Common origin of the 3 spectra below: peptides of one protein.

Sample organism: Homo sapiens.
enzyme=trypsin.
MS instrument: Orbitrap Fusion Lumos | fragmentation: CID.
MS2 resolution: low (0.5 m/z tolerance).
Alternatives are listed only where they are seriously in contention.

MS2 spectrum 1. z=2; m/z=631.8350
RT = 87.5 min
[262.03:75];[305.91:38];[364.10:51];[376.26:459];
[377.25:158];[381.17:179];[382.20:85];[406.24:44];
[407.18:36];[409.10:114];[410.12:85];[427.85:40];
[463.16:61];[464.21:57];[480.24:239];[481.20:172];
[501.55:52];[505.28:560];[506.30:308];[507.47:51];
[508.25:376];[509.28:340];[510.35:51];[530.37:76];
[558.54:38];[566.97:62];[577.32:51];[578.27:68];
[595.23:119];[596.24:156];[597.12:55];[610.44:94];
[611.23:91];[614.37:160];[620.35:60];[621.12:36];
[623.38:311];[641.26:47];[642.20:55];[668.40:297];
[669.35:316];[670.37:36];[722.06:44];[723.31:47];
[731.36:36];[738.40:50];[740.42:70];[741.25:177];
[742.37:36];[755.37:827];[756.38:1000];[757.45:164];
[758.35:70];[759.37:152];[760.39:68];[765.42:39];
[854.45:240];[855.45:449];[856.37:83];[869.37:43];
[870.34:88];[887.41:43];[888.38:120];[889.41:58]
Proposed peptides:
1) GFGFVSYEK(+229.16) (confidence 99%)
Fragment ions: 376.26 -> y1; 505.28 -> y2; 668.40 -> y3; 755.37 -> y4; 854.45 -> y5; 262.03 -> b3; 409.10 -> b4; 508.25 -> b5; 595.23 -> b6; 758.35 -> b7; 887.41 -> b8; 738.40 -> y4-17; 577.32 -> b6-18; 869.37 -> b8-18; 381.17 -> a4; 480.24 -> a5; 377.25 -> y1+i

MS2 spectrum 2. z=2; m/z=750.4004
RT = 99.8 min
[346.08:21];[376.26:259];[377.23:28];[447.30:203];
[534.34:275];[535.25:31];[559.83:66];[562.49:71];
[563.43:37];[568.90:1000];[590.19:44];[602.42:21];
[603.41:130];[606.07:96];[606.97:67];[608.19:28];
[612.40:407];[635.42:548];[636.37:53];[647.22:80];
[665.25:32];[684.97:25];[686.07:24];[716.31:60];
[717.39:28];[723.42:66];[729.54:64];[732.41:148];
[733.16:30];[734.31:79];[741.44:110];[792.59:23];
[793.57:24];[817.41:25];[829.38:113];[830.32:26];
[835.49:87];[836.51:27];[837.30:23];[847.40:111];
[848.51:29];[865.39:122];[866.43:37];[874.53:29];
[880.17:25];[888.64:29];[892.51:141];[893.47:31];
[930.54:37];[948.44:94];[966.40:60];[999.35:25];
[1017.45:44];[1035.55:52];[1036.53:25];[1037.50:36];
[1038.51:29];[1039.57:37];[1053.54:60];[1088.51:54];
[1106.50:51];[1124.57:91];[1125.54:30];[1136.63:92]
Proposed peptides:
1) EFSPFGSITSAK(+229.16) (confidence 99%)
Fragment ions: 376.26 -> y1; 447.30 -> y2; 534.34 -> y3; 635.42 -> y4; 835.49 -> y6; 892.51 -> y7; 1039.57 -> y8; 1136.63 -> y9; 568.90 -> y9^2; 612.40 -> y10^2; 665.25 -> b6; 865.39 -> b8; 966.40 -> b9; 1053.54 -> b10; 1124.57 -> b11; 817.41 -> y6-18; 874.53 -> y7-18; 603.41 -> y10-18^2; 346.08 -> b3-18; 590.19 -> b5-18; 647.22 -> b6-18; 734.31 -> b7-18; 847.40 -> b8-18; 948.44 -> b9-18; 1035.55 -> b10-18; 1106.50 -> b11-18; 741.44 -> p-18^2; 377.23 -> y1+i; 535.25 -> y3+i; 636.37 -> y4+i; 836.51 -> y6+i; 848.51 -> b8-18+i; 866.43 -> b8+i; 893.47 -> y7+i; 1036.53 -> b10-18+i; 1125.54 -> b11+i

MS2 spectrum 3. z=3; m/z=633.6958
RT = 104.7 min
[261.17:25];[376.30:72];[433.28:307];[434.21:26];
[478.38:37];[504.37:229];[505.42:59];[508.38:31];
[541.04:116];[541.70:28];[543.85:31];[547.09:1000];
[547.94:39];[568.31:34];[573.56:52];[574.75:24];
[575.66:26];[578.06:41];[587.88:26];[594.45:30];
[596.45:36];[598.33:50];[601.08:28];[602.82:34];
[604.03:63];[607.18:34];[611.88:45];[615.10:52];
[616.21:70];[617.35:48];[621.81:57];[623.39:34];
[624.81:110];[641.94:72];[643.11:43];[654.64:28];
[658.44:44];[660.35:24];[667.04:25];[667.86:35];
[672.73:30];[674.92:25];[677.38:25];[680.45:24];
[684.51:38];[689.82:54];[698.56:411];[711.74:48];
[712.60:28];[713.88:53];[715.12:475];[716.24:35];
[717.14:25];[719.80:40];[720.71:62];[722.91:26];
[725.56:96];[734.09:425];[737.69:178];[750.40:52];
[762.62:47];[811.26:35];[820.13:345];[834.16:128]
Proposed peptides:
1) LFPLIQTMHSNLAGK(+229.16) (confidence 99%)
Fragment ions: 376.30 -> y1; 433.28 -> y2; 504.37 -> y3; 715.12 -> y11^2; 820.13 -> y13^2; 547.09 -> y13^3; 261.17 -> b2; 698.56 -> b12^2; 734.09 -> b13^2; 541.04 -> b9^2 or y13-18^3; 434.21 -> y2+i; 505.42 -> y3+i

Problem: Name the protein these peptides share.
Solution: Polyadenylate-binding protein 4 (PABPC4, Q13310).

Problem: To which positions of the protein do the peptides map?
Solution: GFGFVSYEK (232-240), EFSPFGSITSAK (313-324), LFPLIQTMHSNLAGK (575-589).

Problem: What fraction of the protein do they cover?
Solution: A total of 36 of 644 residues (6%).